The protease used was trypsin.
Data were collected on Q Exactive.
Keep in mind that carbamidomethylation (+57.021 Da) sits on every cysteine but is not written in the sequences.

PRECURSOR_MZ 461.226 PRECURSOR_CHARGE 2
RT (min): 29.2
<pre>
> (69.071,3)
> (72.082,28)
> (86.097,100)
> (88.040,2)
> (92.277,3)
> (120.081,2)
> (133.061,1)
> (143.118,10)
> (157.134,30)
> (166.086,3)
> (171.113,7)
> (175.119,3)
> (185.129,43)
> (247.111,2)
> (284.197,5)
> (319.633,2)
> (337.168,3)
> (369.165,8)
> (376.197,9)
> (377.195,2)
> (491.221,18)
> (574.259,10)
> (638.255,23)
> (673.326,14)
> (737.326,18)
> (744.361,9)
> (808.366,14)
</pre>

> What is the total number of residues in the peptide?
8 amino acid residues.

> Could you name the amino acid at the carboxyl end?
Arginine, written R.

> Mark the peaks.
86.097 → L/I immonium
185.129 → b2
157.134 → a2
72.082 → V immonium
638.255 → y5
491.221 → y4
737.326 → y6
808.366 → y7
673.326 → y6-CH4SO
574.259 → y5-CH4SO
143.118 → internal AV-CO
376.197 → y3
744.361 → y7-CH4SO
369.165 → y6^2+
171.113 → internal AV
284.197 → b3
175.119 → y1
337.168 → y6-CH4SO^2+
247.111 → internal VM[+15.9949]
88.040 → D immonium
319.633 → y5^2+

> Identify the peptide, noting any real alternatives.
{"IAVM[+15.9949]DSNR": "high, 99%"}

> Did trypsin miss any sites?
No site was missed.

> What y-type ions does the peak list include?
y1, y3, y4, y5, y6 and y7.